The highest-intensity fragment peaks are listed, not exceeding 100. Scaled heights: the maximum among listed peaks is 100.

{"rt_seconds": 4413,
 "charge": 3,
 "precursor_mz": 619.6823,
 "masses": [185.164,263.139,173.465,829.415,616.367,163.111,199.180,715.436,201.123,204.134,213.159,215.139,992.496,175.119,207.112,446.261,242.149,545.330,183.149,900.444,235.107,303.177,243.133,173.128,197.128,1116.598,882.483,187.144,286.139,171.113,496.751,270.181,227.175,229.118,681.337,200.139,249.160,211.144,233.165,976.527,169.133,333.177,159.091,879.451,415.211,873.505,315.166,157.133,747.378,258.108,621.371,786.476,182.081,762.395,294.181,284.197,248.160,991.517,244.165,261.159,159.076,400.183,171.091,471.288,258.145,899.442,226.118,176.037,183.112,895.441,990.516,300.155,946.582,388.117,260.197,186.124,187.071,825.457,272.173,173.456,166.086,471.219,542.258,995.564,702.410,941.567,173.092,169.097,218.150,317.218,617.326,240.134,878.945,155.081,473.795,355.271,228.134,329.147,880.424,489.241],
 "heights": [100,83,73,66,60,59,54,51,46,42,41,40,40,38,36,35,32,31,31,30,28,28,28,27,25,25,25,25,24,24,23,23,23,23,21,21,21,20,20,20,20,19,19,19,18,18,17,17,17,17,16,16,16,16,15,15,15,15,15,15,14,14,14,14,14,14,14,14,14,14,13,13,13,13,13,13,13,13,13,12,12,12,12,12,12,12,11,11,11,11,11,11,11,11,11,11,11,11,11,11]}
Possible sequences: {"VIGIDLGTTNSAVAVLEGK": 0.99}
Formula: C81H141N21O28
Precursor mass error: -0.2 ppm
Explained intensity: 20%
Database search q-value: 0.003
Precursor neutral mass: 1856.025 Da
Marked peaks:
ion	m/z
a2	185.164
y2-H2O	186.124
y2	204.134
b2	213.159
b3	270.181
y3-H2O	315.166
y3	333.177
y4	446.261
y5	545.330
y6	616.367
y7	715.436
y8	786.476
y9	873.505

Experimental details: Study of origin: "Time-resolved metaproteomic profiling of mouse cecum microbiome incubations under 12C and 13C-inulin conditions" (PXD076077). Protein cleavage by trypsin. Spectra were acquired by HCD fragmentation; the instrument was Orbitrap Fusion.